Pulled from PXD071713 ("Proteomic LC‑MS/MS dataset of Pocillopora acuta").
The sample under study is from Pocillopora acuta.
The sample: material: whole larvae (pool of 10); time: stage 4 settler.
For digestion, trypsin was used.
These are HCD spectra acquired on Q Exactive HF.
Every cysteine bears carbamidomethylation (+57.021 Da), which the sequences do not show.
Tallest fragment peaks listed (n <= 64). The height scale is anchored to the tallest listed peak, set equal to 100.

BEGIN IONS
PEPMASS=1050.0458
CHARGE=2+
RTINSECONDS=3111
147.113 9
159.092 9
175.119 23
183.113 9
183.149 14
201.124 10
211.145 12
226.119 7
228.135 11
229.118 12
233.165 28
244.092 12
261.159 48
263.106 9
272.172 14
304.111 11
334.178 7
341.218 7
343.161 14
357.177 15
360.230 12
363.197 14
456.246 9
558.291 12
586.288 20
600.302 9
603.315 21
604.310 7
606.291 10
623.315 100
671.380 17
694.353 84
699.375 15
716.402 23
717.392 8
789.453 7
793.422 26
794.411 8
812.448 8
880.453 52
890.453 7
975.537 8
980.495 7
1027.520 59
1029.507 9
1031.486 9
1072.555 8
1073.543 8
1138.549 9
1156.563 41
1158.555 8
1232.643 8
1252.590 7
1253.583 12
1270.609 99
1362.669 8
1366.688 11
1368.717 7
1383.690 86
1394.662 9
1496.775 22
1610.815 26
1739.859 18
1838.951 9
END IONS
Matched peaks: 175.119: y(1) | 363.197: y(3) | 623.315: y(5) | 694.353: y(6) | 793.422: y(7) | 880.453: y(8) | 1027.520: y(9) | 1156.563: y(10) | 1270.609: y(11) | 1383.690: y(12) | 1496.775: y(13) | 1610.815: y(14) | 1739.859: y(15) | 261.159: b(2) | 360.230: b(3) | 603.315: b(5) | 716.402: b(6) | 606.291: y(5)-17 | 1138.549: y(10)-18 | 1252.590: y(11)-18 | 1253.583: y(11)-17 | 586.288: b(5)-17 | 699.375: b(6)-17 | 812.448: b(7)-17 | 233.165: a(2) | 201.124: int. VE-28 | 228.135: int. NL | 229.118: int. VE | 244.092: int. EN | 334.178: int. FSV | 341.218: int. NLL | 343.161: int. VEN | 357.177: int. ENL | 456.246: int. VENL
Best candidate: IFVENLLNEFSVAPYSTR 99%
Modified residues: none
Calculated mass: 2098.0735 Da
Precursor error: +1.7 ppm
Share of listed intensity explained: 78%
Bonds covered: 14 of 17
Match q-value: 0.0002
Source protein: Sushi, von Willebrand factor type A, EGF and pentraxin domain-containing protein 1 (pdam_00014858, A0A3M6THX7)
Neutral mass: 2098.077 Da